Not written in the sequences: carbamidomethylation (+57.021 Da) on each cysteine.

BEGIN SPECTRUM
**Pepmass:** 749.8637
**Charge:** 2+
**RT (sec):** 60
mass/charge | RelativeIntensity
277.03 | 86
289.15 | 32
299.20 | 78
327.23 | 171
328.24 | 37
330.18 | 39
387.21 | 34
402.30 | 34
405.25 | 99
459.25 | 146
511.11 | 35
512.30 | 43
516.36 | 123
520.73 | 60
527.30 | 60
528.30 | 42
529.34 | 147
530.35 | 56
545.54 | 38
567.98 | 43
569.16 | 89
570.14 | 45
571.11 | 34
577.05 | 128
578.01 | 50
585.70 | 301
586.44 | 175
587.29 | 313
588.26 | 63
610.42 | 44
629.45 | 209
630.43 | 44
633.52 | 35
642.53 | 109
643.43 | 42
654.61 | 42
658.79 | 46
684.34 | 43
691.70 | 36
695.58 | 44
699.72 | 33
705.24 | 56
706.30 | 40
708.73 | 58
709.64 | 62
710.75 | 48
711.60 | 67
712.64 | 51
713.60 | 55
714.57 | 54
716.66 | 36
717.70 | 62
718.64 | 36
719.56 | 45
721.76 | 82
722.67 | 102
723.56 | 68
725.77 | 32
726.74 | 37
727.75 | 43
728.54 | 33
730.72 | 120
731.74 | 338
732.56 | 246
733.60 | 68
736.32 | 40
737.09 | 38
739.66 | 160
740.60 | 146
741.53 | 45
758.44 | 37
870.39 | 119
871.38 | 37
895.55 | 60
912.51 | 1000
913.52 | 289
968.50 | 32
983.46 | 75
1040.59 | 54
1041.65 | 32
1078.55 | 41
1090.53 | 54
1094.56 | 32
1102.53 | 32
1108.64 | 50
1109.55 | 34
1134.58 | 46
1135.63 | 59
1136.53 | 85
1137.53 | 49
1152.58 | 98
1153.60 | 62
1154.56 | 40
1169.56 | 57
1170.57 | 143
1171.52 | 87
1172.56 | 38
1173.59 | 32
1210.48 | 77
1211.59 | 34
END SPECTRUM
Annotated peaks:
289.15: y2
402.30: y3
516.36: y4
629.45: y5
758.44: y6
912.51: y8
1040.59: y9
1169.56: y10
585.70: y10 2+
330.18: b3
459.25: b4
587.29: b5
684.34: b6
870.39: b8
983.46: b9
895.55: y8-NH3
1152.58: y10-NH3
569.16: b5-H2O
588.26: b5 iso1
630.43: y5 iso1
871.38: b8 iso1
913.52: y8 iso1
1041.65: y9 iso1
1153.60: y10-NH3 iso1
Likeliest peptide: (-17.03)-QAFEQPGELNINR (confidence 99%)
Modified residues: cyclisation to pyroglutamate on the N-terminus | Precursor mass error: -5.6 ppm | Cleavages seen: 9 of 12 | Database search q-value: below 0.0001 | Observed mass: 1497.713 Da | Order not shown by the fragments: Q1-F3, N12-R13

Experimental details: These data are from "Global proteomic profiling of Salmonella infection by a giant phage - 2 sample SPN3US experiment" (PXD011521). The proteins underwent trypsin digestion. MS instrument: LTQ Orbitrap Velos. Fragment m/z values are accurate only to about 0.5.